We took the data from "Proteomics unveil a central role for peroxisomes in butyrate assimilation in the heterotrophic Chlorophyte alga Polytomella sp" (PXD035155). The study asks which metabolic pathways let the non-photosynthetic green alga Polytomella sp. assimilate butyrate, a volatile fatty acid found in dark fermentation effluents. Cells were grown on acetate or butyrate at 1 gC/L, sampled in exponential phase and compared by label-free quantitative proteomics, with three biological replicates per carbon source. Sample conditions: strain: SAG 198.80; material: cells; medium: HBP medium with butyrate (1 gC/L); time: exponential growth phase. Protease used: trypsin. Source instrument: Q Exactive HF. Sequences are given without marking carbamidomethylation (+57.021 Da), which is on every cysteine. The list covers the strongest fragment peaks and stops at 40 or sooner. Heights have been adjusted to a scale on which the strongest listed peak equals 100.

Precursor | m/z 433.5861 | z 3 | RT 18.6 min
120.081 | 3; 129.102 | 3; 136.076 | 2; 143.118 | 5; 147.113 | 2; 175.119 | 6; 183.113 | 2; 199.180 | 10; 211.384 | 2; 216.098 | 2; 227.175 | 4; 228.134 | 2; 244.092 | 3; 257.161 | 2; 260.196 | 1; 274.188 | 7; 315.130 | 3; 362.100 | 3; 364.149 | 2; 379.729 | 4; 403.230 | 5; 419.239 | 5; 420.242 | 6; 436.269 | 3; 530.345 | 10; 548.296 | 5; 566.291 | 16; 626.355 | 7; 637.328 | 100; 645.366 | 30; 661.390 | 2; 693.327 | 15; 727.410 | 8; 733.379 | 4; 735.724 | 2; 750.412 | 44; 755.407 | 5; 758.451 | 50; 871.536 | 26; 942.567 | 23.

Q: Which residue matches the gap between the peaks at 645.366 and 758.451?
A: Measured gap 113.085 versus residue mass 113.084: a match to leucine or isoleucine (L/I).

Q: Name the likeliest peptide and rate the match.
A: INEALLDQVKR 95%

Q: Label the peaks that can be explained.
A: 175.12 y1 | 228.13 b2 | 257.16 y4-NH3²⁺ | 315.13 int. NEA | 379.73 y6²⁺ | 436.27 y7²⁺ | 530.35 y4 | 645.37 y5 | 758.45 y6 | 871.54 y7 | 942.57 y8